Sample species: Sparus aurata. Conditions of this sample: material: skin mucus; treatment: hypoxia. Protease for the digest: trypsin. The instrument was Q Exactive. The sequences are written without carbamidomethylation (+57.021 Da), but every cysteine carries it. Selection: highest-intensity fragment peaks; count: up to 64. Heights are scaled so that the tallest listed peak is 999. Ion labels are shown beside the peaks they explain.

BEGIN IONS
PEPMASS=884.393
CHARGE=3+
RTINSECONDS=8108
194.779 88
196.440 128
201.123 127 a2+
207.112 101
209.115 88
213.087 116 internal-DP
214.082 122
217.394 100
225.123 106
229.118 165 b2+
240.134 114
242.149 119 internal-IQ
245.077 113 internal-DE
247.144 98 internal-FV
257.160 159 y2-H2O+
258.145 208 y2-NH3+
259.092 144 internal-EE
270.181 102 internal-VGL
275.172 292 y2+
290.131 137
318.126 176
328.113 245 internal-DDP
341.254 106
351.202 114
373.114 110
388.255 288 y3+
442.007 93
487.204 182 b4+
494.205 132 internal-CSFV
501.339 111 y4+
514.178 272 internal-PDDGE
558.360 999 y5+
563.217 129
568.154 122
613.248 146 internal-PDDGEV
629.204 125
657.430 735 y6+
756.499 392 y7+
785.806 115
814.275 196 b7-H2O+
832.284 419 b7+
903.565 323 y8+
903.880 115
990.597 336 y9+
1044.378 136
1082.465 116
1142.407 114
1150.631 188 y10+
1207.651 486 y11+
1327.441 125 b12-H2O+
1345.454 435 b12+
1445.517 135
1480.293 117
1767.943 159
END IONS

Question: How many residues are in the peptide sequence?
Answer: 24 residues long.

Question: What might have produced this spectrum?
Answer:
1. LDEEDDDPDDGEVGCSFVVGLIQK, 0.99

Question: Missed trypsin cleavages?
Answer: Missed cleavages: none.

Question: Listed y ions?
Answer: y2, y3, y4, y5, y6, y7, y8, y9, y10 and y11.